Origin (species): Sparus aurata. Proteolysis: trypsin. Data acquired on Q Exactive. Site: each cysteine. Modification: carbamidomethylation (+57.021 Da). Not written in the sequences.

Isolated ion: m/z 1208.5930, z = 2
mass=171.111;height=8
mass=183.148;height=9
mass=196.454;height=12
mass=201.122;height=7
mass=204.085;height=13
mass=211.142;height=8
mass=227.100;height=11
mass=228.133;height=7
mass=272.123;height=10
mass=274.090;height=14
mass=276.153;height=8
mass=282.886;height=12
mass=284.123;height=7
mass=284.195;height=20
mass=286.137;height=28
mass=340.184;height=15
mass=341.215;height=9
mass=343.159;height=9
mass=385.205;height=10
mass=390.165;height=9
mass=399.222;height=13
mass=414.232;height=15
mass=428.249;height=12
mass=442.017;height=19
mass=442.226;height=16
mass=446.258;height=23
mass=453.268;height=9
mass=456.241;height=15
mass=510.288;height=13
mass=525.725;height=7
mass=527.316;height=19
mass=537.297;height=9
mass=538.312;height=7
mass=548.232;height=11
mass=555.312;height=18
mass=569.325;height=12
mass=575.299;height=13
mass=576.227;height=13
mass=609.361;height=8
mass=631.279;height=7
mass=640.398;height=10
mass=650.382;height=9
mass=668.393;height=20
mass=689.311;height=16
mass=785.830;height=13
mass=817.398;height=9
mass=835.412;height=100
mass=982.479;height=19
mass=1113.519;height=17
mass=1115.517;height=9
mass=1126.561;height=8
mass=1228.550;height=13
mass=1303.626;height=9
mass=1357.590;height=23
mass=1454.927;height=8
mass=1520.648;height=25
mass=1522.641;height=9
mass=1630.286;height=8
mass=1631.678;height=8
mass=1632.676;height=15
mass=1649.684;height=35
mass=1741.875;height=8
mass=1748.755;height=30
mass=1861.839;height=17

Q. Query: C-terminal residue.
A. The residue is lysine (K).

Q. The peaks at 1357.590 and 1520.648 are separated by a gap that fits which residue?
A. Taking the difference yields 163.058, in agreement with tyrosine (Y), residue mass 163.063.

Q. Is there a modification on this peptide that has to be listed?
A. No, nothing to report.

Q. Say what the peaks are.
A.
446.258,y4
575.299,y5
835.412,y7
982.479,y8
1113.519,y9
1228.550,y10
1357.590,y11
1520.648,y12
1649.684,y13
1748.755,y14
1861.839,y15
171.111,b2
385.205,b4
442.226,b5
555.312,b6
668.393,b7
1303.626,b12
428.249,y4-H2O
817.398,y7-H2O
1631.678,y13-H2O
1632.676,y13-NH3
537.297,b6-H2O
650.382,b7-H2O
414.232,a5
527.316,a6
640.398,a7
272.123,int(GVD)
284.195,int(GLL)
286.137,int(DGL)
390.165,int(PYE)
399.222,int(DGLL)
576.227,int(PYEGE)
689.311,int(PYEGEL)

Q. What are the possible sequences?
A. LGVDGLLVEYEDMFPYEGELK
Assignment confidence: fairly high, 90%

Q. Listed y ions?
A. y4, y5, y7, y8, y9, y10, y11, y12, y13, y14 and y15.

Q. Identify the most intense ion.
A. The ion y7 accounts for m/z 835.412: the last 7 residues (PYEGELK), charge 1+.

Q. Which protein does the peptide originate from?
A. beta-N-acetylhexosaminidase (HEXD, A0A671XI02), residues 43 to 63.